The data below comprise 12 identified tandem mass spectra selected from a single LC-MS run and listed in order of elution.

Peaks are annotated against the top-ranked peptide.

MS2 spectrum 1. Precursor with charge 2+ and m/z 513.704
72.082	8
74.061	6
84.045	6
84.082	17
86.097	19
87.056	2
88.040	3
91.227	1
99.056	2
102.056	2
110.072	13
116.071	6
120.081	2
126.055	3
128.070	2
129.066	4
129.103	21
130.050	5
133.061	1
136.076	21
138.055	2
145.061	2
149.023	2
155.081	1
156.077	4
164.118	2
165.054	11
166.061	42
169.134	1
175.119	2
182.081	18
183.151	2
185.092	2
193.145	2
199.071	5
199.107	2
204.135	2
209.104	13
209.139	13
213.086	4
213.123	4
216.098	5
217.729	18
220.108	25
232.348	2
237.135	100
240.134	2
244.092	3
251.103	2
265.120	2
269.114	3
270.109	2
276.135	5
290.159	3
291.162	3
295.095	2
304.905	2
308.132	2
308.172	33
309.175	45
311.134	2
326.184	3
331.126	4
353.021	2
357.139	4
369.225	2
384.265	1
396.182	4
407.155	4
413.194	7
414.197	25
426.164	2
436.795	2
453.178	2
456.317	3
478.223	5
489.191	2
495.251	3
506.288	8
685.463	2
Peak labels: y1 at 182.081 | y2 at 269.114 | b2 at 216.098 | b3 at 331.126 | b5 at 489.191 | y2-H2O at 251.103 | b2-NH3 at 199.071 | a1 at 74.061 | imm. N at 87.056 | imm. D at 88.040 | imm. Y at 136.076
ID: TNDASPDGSY
Reliability: 90%
Elemental formula: C41H59N11O20 | Protein match: Pupal cuticle protein Edg-78E (HERILL_LOCUS13159, A0A7R8Z2C7) | Measured neutral mass: 1025.393 Da | Order not fixed by the main ion series: T1-N2, A4-S5, P6-G8

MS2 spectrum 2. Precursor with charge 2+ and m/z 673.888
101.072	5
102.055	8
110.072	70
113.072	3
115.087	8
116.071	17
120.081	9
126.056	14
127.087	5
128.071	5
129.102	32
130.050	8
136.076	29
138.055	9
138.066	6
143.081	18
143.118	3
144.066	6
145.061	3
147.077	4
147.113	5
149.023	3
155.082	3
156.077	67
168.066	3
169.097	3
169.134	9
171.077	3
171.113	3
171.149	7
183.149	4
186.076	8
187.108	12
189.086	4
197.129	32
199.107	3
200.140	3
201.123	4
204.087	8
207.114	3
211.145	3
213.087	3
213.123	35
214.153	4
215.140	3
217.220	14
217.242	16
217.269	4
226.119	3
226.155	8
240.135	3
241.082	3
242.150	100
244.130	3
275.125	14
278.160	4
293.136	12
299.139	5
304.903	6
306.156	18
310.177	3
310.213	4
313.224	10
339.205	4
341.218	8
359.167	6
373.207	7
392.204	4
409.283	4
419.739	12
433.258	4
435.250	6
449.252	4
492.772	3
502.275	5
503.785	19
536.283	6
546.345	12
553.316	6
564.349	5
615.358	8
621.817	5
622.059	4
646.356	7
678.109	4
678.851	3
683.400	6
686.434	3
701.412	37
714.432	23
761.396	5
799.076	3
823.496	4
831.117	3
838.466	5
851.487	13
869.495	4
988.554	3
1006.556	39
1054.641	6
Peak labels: y1 at 156.077 | y2 at 293.136 | y3 at 392.204 | y6 at 701.412 | y7 at 838.466 | y7++ at 419.739 | y9 at 1006.556 | y9++ at 503.785 | y10++ at 553.316 | b2 at 143.081 | b3 at 242.150 | b4 at 341.218 | b11 at 1054.641 | y1-H2O at 138.066 | y2-H2O at 275.125 | a2 at 115.087 | a3 at 214.153 | a4 at 313.224 | internal AV-CO at 143.118 | internal PA at 169.097 | internal VP-CO at 169.134 | internal AV at 171.113 | internal VP at 197.129 | internal PAH at 306.156 | internal PVL at 310.213 | internal PVLV at 409.283 | internal PAHPV at 502.275 | internal PAHPVL at 615.358 | imm. H at 110.072
ID: AAVVPAHPVLVHH
Reliability: 99%
Elemental formula: C63H99N19O14 | Measured neutral mass: 1345.761 Da | Order not fixed by the main ion series: P5-A6, P8-L10

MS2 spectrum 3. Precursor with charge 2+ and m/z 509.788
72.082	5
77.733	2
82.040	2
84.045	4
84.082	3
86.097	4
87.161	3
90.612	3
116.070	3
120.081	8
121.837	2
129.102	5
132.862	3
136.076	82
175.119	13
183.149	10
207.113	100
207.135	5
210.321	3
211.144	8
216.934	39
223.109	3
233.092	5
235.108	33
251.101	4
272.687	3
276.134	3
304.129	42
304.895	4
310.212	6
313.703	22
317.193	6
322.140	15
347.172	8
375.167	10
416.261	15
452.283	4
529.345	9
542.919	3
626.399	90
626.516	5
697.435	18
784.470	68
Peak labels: y1 at 175.119 | y3 at 317.193 | y5 at 529.345 | y6 at 626.399 | y6++ at 313.703 | y7 at 697.435 | y8 at 784.470 | b2 at 235.108 | b3 at 322.140 | b3-H2O at 304.129 | b4-H2O at 375.167 | a2 at 207.113 | internal YS-CO at 223.109 | internal YS-H2O at 233.092 | internal YS at 251.101 | internal PVL at 310.212 | imm. V at 72.082 | imm. L/I at 86.097 | imm. Y at 136.076
ID: AYSAPVLAAR
Reliability: 98%
Elemental formula: C46H75N13O13 | Protein match: Larval cuticle protein A2B (HERILL_LOCUS6310, A0A7R8YT67) | Measured neutral mass: 1017.561 Da | Order not fixed by the main ion series: A1-Y2, V6-L7

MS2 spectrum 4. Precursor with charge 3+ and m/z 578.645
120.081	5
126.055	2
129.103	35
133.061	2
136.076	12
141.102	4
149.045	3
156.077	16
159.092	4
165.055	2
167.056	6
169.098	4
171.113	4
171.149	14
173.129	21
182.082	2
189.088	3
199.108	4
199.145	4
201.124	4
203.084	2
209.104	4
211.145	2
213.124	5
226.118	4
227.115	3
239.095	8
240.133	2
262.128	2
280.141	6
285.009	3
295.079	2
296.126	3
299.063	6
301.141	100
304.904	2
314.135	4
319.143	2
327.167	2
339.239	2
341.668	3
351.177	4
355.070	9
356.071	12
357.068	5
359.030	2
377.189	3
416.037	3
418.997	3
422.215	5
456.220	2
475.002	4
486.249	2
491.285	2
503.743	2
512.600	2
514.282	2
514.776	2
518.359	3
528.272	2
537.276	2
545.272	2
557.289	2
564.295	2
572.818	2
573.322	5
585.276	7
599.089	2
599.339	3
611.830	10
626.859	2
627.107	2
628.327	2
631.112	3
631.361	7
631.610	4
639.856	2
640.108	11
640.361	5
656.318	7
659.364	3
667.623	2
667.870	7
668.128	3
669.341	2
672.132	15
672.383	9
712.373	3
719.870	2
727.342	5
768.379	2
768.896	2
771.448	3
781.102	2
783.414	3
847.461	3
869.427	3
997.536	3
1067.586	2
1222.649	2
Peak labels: y1 at 156.077 | y2 at 227.115 | y5 at 456.220 | y7 at 712.373 | y8 at 783.414 | y10 at 997.536 | y12 at 1222.649 | y12++ at 611.830 | y13++ at 669.341 | y14++ at 719.870 | y15+++ at 512.600 | b2 at 199.145 | b12++ at 639.856 | y2-H2O at 209.104 | y3-H2O at 280.141 | a2 at 171.149
ID: VVPTDPQTLAKQTGAAH
Reliability: 90%
Elemental formula: C75H124N22O25 | Protein match: Chitin-binding type-2 domain-containing protein (HERILL_LOCUS15742, A0A7R8V5W8) | Measured neutral mass: 1732.913 Da | Order not fixed by the main ion series: P6-Q7, T8-L9, K11-Q12, T13-A15

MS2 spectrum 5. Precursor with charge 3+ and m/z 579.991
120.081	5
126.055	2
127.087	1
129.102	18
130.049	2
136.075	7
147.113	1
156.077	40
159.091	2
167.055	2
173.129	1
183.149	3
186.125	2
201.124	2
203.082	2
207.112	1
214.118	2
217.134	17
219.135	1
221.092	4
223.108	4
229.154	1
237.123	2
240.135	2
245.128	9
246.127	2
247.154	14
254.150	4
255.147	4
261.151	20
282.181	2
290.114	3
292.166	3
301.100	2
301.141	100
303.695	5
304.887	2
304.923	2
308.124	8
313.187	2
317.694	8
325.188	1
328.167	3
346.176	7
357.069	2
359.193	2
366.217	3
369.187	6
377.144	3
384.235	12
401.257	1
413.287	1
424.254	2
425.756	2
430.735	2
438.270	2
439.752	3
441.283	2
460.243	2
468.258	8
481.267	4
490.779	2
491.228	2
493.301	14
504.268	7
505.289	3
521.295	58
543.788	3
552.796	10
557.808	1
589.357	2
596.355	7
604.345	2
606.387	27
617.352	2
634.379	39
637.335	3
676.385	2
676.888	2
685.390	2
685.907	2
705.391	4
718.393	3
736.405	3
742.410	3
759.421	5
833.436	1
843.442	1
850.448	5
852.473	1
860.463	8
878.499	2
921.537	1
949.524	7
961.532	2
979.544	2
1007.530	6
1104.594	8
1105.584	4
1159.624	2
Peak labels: y1 at 156.077 | y2 at 255.147 | y3 at 369.187 | y4 at 468.258 | y5 at 596.355 | y6 at 759.421 | y7 at 860.463 | y7++ at 430.735 | y8 at 1007.530 | y8++ at 504.268 | y9 at 1104.594 | y9++ at 552.796 | b3 at 384.235 | b4 at 521.295 | b4++ at 261.151 | b5 at 634.379 | b5++ at 317.694 | b6++ at 366.217 | b7 at 878.499 | b7++ at 439.752 | b8 at 979.544 | b11++ at 685.390 | b12++ at 742.410 | y7-NH3 at 843.442 | y9-H2O++ at 543.788 | b2-NH3++ at 127.087 | b5-NH3 at 617.352 | b8-H2O at 961.532 | b8-H2O++ at 481.267 | b11-H2O++ at 676.385 | b11-NH3++ at 676.888 | a4 at 493.301 | a5 at 606.387 | internal VN-CO at 186.125 | internal VN at 214.118 | internal PF-CO at 217.134 | internal PF at 245.128 | internal YK at 292.166 | internal VNV at 313.187 | internal PFT-H2O at 328.167 | internal PFT at 346.176 | internal KVNV at 441.283 | internal PFTYK at 637.335 | internal PFTYKV at 736.405 | imm. F at 120.081 | imm. Y at 136.075
ID: RLNHLPFTYKVNVH
Reliability: 99%
Elemental formula: C81H124N24O19 | Protein match: Uncharacterized protein (HERILL_LOCUS7955, A0A7R8UQI8) | Measured neutral mass: 1736.951 Da | Order not fixed by the main ion series: R1-N3

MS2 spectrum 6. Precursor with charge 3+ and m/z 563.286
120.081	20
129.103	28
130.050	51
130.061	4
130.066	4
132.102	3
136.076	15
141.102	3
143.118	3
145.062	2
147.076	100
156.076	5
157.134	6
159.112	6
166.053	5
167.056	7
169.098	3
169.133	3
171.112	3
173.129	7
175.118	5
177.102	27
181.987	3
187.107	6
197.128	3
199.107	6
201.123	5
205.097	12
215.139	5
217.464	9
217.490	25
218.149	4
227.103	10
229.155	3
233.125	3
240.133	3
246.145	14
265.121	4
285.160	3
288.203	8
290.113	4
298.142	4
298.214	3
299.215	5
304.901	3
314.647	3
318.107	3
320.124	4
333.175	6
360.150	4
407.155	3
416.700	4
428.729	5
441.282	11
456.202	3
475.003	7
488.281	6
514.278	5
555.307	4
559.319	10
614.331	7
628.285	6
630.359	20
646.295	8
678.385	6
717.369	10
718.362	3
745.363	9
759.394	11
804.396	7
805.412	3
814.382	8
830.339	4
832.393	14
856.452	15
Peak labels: y1 at 175.118 | y2 at 288.203 | y4 at 488.281 | y5 at 559.319 | y6 at 630.359 | y7 at 759.394 | y8 at 856.452 | y8++ at 428.729 | b5 at 646.295 | b6 at 745.363 | b7 at 832.393 | b7++ at 416.700 | b5-H2O at 628.285 | b5-H2O++ at 314.647 | b7-H2O at 814.382 | a6 at 717.369 | a7 at 804.396 | imm. Y at 136.076
ID: (pyro)-QRQYSVSPEAAAEIR
Reliability: 99%
Elemental formula: C72H114N22O25 | Protein match: Pupal cuticle protein Edg-78E (HERILL_LOCUS13174, A0A7R8Z2D0) | Measured neutral mass: 1686.836 Da | Order not fixed by the main ion series: Q1-S5, A12-E13

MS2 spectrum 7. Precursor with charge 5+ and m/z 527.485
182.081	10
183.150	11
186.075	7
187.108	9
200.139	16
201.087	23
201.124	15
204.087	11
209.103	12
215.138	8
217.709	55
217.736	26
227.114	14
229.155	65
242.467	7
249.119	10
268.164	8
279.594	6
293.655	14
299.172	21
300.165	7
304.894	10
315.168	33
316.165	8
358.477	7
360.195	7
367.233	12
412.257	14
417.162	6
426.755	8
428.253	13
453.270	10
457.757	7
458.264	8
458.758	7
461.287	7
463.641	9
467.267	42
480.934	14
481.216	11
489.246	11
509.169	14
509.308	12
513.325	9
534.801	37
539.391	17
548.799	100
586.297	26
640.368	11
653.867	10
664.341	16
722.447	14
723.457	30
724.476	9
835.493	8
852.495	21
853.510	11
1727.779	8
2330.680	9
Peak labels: y2 at 227.114 | y4 at 489.246 | y5 at 586.297 | y5++ at 293.655 | y8++ at 457.757 | y11++ at 664.341 | b8++ at 467.267 | b9++ at 548.799 | b11++ at 653.867 | y2-H2O at 209.103 | b8-H2O++ at 458.264 | b8-NH3++ at 458.758
ID: VRRVYTASYPIYSYKSIPYVAH
Reliability: 90%
Elemental formula: C125H185N31O32 | Protein match: Uncharacterized protein (HERILL_LOCUS12711, A0A7R8YYK9) | Measured neutral mass: 2632.389 Da | Order not fixed by the main ion series: V1-S8, P10-I11, Y12-Y14, K15-I17, Y19-V20, A21-H22

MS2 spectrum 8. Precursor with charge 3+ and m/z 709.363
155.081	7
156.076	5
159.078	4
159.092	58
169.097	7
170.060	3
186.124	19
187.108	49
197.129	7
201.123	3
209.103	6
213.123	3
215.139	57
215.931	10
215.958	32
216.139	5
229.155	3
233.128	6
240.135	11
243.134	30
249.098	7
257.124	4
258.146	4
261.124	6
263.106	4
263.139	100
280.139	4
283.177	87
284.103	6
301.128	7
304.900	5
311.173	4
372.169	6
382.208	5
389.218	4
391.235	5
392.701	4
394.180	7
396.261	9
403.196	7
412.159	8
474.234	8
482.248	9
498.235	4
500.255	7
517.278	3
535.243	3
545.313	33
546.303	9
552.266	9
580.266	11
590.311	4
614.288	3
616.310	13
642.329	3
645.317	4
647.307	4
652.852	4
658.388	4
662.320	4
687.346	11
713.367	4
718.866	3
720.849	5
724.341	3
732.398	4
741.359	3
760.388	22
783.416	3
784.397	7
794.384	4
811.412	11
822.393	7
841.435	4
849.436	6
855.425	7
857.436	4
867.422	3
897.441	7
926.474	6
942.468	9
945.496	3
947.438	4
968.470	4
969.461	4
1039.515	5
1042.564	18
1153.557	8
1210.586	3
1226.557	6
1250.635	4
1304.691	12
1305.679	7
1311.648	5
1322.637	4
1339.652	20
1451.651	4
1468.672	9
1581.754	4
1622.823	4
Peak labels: y2 at 263.139 | y3 at 391.235 | y5 at 545.313 | y6 at 658.388 | y11 at 1304.691 | y11++ at 652.852 | y15++ at 849.436 | y16++ at 942.468 | b2 at 243.134 | b5 at 614.288 | b7 at 822.393 | b10 at 1210.586 | b11 at 1339.652 | b12 at 1468.672 | b13 at 1581.754 | y14-H2O++ at 783.416 | b11-NH3 at 1322.637 | b12-NH3 at 1451.651 | a2 at 215.139 | a11 at 1311.648 | internal NAA at 257.124 | internal AAH at 280.139 | internal PGK at 283.177 | internal WNA at 372.169 | internal PYK at 389.218 | internal LPGK at 396.261 | internal PYKEE at 647.307 | internal PYKEEL at 760.388 | imm. W at 159.092
ID: LEWNAAHPYKEELPGKPF
Reliability: 99%
Elemental formula: C101H144N24O27 | Protein match: Pupal cuticle protein Edg-78E (HERILL_LOCUS13155, A0A7R8V147) | Measured neutral mass: 2125.067 Da | Order not fixed by the main ion series: L1-E2, N4-A5, A6-H7, P8-K10, P14-G15, P17-F18

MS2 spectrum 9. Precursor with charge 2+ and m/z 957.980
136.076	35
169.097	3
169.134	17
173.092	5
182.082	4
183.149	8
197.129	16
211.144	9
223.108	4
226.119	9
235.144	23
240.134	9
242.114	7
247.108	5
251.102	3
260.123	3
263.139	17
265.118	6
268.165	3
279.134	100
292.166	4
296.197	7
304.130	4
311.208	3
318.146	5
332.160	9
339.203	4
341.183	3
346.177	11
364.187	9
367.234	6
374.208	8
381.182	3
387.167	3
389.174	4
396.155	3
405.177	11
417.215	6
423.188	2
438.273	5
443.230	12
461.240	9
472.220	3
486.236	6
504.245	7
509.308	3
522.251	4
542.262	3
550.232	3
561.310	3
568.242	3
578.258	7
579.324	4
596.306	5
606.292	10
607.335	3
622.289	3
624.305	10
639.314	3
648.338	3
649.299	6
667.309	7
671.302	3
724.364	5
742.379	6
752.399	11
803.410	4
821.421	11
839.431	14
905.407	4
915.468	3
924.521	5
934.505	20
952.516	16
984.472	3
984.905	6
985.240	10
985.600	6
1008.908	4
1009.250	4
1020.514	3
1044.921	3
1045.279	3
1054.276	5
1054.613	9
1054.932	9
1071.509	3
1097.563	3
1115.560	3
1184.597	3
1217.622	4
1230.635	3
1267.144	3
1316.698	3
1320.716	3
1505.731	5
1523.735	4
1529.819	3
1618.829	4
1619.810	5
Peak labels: y1 at 182.082 | y2 at 279.134 | y5 at 607.335 | y8 at 1020.514 | y10 at 1230.635 | b2 at 263.139 | b3 at 364.187 | b5 at 522.251 | b13 at 1523.735 | y3-H2O at 374.208 | y4-H2O at 461.240 | y6-H2O at 752.399 | y7-H2O at 839.431 | y9-H2O at 1115.560 | b3-H2O at 346.177 | b4-H2O at 417.215 | b5-H2O at 504.245 | b6-H2O at 667.309 | b13-H2O at 1505.731 | b14-H2O at 1618.829 | b14-NH3 at 1619.810 | a2 at 235.144 | internal TAS-H2O at 242.114 | internal TAS at 260.123 | internal YTAS at 423.188 | internal YSYK at 542.262 | internal PIYSY at 624.305 | imm. Y at 136.076
ID: VYTASYPIYSYKSIPY
Reliability: 99%
Elemental formula: C94H131N17O26 | Protein match: Uncharacterized protein (HERILL_LOCUS12711, A0A7R8YYK9) | Measured neutral mass: 1913.945 Da | Order not fixed by the main ion series: V1-Y2, A4-S5, P7-I8, Y9-Y11, K12-S13

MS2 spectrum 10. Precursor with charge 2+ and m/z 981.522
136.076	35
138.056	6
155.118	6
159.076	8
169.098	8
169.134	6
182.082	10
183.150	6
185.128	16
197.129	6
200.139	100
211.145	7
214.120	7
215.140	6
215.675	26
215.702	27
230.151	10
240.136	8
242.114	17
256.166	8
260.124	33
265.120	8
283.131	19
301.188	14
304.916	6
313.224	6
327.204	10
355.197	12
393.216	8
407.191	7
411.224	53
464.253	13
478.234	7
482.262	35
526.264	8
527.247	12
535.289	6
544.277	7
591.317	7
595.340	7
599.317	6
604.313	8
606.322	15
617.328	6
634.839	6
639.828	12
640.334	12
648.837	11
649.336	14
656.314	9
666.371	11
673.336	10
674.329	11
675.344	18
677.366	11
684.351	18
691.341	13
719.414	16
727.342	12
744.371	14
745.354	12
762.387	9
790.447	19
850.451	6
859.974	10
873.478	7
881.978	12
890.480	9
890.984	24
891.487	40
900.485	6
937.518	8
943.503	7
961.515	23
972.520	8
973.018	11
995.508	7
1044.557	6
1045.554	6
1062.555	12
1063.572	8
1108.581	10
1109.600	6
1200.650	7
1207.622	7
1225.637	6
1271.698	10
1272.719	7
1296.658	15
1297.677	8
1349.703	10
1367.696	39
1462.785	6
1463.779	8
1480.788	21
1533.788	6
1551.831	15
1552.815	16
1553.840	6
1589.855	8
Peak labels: y1 at 182.082 | y2 at 283.131 | y3 at 411.224 | y4 at 482.262 | y5 at 595.340 | y6 at 666.371 | y8 at 900.485 | y11 at 1200.650 | y12 at 1271.698 | y15 at 1589.855 | b2 at 159.076 | b3 at 260.124 | b6 at 544.277 | b7 at 691.341 | b8 at 762.387 | b9 at 890.480 | b10 at 961.515 | b11 at 1062.555 | b12 at 1225.637 | b13 at 1296.658 | b13++ at 648.837 | b14 at 1367.696 | b14++ at 684.351 | b15 at 1480.788 | b16 at 1551.831 | b18++ at 890.984 | y2-H2O at 265.120 | y3-H2O at 393.216 | y4-H2O at 464.253 | y7-H2O at 719.414 | b3-H2O at 242.114 | b4-H2O at 355.197 | b6-H2O at 526.264 | b6-NH3 at 527.247 | b7-H2O at 673.336 | b8-H2O at 744.371 | b8-NH3 at 745.354 | b10-H2O at 943.503 | b11-H2O at 1044.557 | b12-H2O at 1207.622 | b12-H2O++ at 604.313 | b13-H2O++ at 639.828 | b14-H2O at 1349.703 | b14-H2O++ at 675.344 | b15-H2O at 1462.785 | b15-NH3 at 1463.779 | b16-H2O at 1533.788 | b18-H2O++ at 881.978 | prec-H2O++ at 972.520 | prec-NH3++ at 973.018 | internal AI at 185.128 | internal TL-H2O at 197.129 | internal AK at 200.139 | internal TL at 215.140 | internal KT at 230.151 | internal AAI at 256.166 | internal KAT at 301.188 | internal IAK at 313.224 | internal AAIA at 327.204 | internal ATYA at 407.191 | imm. Y at 136.076 | b13-H2O++ isotope at 640.334 | b13++ isotope at 649.336 | b18++ isotope at 891.487 | b11-H2O isotope at 1045.554
ID: TGTLGNFAKATYAAIAKTY
Reliability: 99%
Elemental formula: C90H140N22O27 | Protein match: Small ribosomal subunit protein uS5 (HERILL_LOCUS12971, A0A7R8V1P3) | Measured neutral mass: 1961.029 Da | Order not fixed by the main ion series: T1-G2, G5-N6

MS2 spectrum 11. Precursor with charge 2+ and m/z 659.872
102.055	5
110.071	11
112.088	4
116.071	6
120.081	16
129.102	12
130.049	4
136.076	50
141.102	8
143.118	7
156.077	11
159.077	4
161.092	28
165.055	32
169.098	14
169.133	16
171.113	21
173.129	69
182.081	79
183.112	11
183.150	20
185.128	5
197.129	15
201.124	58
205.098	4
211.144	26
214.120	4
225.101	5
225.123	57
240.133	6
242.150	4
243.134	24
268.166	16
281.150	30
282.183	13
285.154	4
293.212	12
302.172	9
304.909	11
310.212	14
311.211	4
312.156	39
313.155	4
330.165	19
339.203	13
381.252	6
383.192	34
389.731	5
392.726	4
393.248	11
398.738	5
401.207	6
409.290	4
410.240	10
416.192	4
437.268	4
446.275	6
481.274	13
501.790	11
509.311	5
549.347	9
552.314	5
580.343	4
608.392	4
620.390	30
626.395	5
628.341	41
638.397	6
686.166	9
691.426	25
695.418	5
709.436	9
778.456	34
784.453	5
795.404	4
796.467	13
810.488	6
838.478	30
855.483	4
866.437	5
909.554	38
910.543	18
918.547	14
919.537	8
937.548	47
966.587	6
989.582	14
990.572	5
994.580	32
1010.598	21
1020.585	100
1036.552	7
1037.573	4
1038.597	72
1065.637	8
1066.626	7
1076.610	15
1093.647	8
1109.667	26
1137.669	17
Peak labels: y1 at 182.081 | y2 at 281.150 | y4 at 481.274 | y8 at 918.547 | y9 at 989.582 | y10 at 1076.610 | b1 at 130.049 | b2 at 243.134 | b3 at 330.165 | b4 at 401.207 | b6 at 628.341 | b8 at 838.478 | b9 at 937.548 | b10 at 1038.597 | b11 at 1137.669 | b2-H2O at 225.123 | b3-H2O at 312.156 | b4-H2O at 383.192 | b9-H2O at 919.537 | b10-H2O at 1020.585 | a1 at 102.055 | a3 at 302.172 | a8 at 810.488 | a9 at 909.554 | a10 at 1010.598 | a11 at 1109.667 | internal SA at 159.077 | internal LS-CO at 173.129 | internal LS-H2O at 183.112 | internal PL-CO at 183.150 | internal LS at 201.124 | internal PL at 211.144 | internal PLV at 310.212 | imm. R-NH3 at 112.088 | imm. Y at 136.076
ID: (ac)-SLSAARPLVTVY
Reliability: 99%
Elemental formula: C60H99N15O18 | Protein match: Large ribosomal subunit protein uL4 C-terminal domain-containing protein (HERILL_LOCUS8029, A0A7R8URA9) | Measured neutral mass: 1317.729 Da | Order not fixed by the main ion series: A5-R6, P7-L8
Another precursor seems to contribute: VAAPVAAAAPVFAARAAPIVAA, 3+, precursor 659.06. Ions: y2 at 161.092 | b2 at 171.113 | b3 at 242.150 | b4 at 339.203 | b6 at 509.311 | b7 at 580.343 | y10 at 910.543

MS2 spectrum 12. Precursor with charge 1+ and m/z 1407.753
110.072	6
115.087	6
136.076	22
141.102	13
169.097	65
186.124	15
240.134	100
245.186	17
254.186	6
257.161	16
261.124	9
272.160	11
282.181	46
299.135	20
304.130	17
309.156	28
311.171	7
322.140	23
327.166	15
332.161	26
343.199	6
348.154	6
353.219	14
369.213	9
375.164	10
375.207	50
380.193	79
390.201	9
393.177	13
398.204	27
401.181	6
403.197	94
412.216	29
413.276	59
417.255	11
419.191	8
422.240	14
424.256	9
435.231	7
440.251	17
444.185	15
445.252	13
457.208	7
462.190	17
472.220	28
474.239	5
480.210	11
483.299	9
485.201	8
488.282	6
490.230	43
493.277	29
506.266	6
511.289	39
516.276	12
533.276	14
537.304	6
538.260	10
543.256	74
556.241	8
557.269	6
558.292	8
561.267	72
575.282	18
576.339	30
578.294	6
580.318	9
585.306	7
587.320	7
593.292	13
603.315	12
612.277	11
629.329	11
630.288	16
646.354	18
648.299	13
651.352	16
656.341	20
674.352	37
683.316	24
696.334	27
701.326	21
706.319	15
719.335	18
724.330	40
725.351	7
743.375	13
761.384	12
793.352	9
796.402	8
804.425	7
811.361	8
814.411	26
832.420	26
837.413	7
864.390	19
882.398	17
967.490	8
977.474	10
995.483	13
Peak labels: y2 at 245.186 | y4 at 413.276 | y5 at 576.339 | b3 at 272.160 | b4 at 369.213 | b5 at 440.251 | b6 at 511.289 | b7 at 674.352 | b8 at 761.384 | b9 at 832.420 | b10 at 995.483 | b7-H2O at 656.341 | b8-H2O at 743.375 | b9-H2O at 814.411 | b10-H2O at 977.474 | a7 at 646.354 | a9 at 804.425 | a10 at 967.490 | imm. Y at 136.076
ID: SALPAAYSAYPAIL
Reliability: 99%
Elemental formula: C67H102N14O19 | Protein match: Uncharacterized protein (HERILL_LOCUS5717, A0A7R8YRC1) | Measured neutral mass: 1406.746 Da | Order not fixed by the main ion series: S1-L3, P11-A12

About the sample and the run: The specimen is from Hermetia illucens. Whole larvae collected 24 h after injection were ground in liquid nitrogen and lysed in 8 M urea with protease inhibitor, sonicated and centrifuged; peptides were collected by ultrafiltration and analysed by EASY-nLC 1200 nanoLC-MS/MS on a Q Exactive HF-X. Conditions of this sample: material: whole larvae; time: fifth-instar larvae, 24 h after challenge; treatment: untreated control; extract: 8 M urea lysate, ultrafiltration filtrate (peptides). The peptides were analyzed without enzymatic digestion. The spectra come from Q Exactive HF-X, and fragmentation was by HCD.